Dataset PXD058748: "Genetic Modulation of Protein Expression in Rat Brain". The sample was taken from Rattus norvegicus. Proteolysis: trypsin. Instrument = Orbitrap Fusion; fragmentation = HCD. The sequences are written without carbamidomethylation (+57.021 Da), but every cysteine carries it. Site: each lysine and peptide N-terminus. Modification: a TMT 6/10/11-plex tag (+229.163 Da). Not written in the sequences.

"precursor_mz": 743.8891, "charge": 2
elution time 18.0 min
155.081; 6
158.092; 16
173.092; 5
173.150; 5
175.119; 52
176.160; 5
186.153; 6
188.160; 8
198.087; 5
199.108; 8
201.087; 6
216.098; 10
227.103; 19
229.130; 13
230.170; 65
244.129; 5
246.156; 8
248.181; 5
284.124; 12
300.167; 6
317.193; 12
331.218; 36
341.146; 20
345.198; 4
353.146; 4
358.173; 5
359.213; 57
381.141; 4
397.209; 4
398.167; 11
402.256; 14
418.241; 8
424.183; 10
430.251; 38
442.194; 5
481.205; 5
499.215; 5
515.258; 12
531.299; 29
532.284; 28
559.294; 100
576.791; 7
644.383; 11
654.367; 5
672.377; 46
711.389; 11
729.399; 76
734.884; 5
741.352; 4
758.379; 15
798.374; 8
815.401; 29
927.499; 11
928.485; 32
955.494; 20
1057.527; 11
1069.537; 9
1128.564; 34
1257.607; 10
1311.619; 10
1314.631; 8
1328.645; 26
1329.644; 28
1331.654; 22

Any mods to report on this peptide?
None to report.

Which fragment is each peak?
y1 +R (175.119), y2 +A (246.156), y3 +A (317.193), y4 +T (418.241), y5 +N (532.284), y7 +PE (758.379), y8 +G (815.401), y9 +L (928.485), y10 +E (1057.527), y11 +A (1128.564), b1 +E (359.213), b2 +A (430.251), b3 +E (559.294), b4 +L (672.377), b5 +G (729.399), b7 +PE (955.494), b8 +N (1069.537), y1-NH3 (158.092), y2-NH3 (229.130), y3-NH3 (300.167), y5-NH3 (515.258), y7-NH3 (741.352), y8-NH3 (798.374), b4-H2O (654.367), b5-H2O (711.389), a1 (331.218), a2 (402.256), a3 (531.299), a4 (644.383), a7 (927.499), precursor-H2O++ (734.884), int. GP (155.081), int. TA (173.092), int. NT-H2O (198.087), int. PE-CO (199.108), int. AE (201.087), int. NT (216.098), int. PE (227.103), int. TAA (244.129), int. GPE (284.124), int. PEN (341.146), int. NTAA (358.173), int. ELGP (397.209), int. GPEN (398.167), int. PENT (442.194), cleaved tag (230.170)

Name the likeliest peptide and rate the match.
* EAELGPENTAAR: very strong